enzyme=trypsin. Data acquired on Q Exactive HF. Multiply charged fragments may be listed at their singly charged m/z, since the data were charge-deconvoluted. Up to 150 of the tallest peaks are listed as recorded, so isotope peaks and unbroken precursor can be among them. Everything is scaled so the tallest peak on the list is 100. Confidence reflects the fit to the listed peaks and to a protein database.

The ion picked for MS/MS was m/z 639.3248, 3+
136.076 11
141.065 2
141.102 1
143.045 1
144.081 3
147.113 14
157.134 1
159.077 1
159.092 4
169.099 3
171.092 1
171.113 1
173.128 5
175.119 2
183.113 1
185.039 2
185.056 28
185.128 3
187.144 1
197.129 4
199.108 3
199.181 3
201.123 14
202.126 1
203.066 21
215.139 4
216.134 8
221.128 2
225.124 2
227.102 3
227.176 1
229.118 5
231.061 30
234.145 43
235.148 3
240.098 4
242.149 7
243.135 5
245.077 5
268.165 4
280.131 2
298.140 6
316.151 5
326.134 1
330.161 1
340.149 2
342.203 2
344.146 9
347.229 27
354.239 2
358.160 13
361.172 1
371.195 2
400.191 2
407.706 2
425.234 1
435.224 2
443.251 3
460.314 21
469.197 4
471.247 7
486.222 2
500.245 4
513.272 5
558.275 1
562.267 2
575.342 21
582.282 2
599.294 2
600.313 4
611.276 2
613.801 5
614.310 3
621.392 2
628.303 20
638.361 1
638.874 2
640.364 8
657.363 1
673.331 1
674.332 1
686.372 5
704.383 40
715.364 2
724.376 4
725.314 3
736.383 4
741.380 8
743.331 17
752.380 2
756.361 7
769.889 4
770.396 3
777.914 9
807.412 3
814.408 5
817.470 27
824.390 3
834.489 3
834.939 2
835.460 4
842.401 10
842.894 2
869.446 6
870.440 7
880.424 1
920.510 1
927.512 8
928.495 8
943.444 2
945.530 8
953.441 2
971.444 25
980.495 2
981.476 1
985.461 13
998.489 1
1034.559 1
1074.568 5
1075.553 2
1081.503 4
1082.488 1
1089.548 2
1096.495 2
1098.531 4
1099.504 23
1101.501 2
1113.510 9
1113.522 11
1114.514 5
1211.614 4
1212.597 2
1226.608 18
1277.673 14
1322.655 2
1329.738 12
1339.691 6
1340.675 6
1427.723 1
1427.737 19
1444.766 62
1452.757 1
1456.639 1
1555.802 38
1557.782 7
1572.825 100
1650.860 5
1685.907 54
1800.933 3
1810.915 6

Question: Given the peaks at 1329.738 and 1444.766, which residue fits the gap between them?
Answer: Delta = 115.028; match: aspartate (D) (residue mass 115.027).

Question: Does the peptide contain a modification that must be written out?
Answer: No reportable modification.

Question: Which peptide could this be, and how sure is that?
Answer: DDLQDRVEQLEDILSK [99%]

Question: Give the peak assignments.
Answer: y1 (147.113), y2 (234.145), y3 (347.229), y4 (460.314), y5 (575.342), y6 (704.383), y7 (817.470), y8 (945.530), y9 (1074.568), y11 (1329.738), y12 (1444.766), y13 (1572.825), y14 (1685.907), y15 (1800.933), b2 (231.061), b3 (344.146), b6 (743.331), b7 (842.401), b8 (971.444), b8++ (486.222), b9 (1099.504), b10 (1212.597), y2-H2O (216.134), y6-H2O (686.372), y8-H2O (927.512), y8-NH3 (928.495), y12-NH3 (1427.737), y13-NH3 (1555.802), y13-H2O++ (777.914), y14-NH3++ (834.939), b3-H2O (326.134), b7-H2O (824.390), b8-H2O (953.441), a2 (203.066), a3 (316.151), a7 (814.408), a8 (943.444), int(LS-CO) (173.128), int(LS-H2O) (183.113), int(IL-CO) (199.181), int(LS) (201.123), int(LE-CO) (215.139), int(LE-H2O) (225.124), int(IL) (227.176), int(DL) (229.118), int(LQ) (242.149), int(LE) (243.135), int(ED) (245.077), int(LED-H2O) (340.149), int(DIL) (342.203), int(LED) (358.160), int(EQL) (371.195), int(LEDI) (471.247), int(DRVE) (500.245), int(LS) iso1 (202.126), y2 iso1 (235.148)

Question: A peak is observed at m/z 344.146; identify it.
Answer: The m/z 344.146 peak is b3, meaning the first 3 residues (DDL), charge 1+.

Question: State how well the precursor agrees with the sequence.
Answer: The m/z calculates to 639.3251, so the error is -0.5 ppm.

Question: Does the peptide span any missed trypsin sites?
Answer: 1 found, after R6.

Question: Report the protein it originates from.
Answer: Glucosidase 2 subunit beta (SMACR_03320, A0A8S9A274), residues 263 to 278.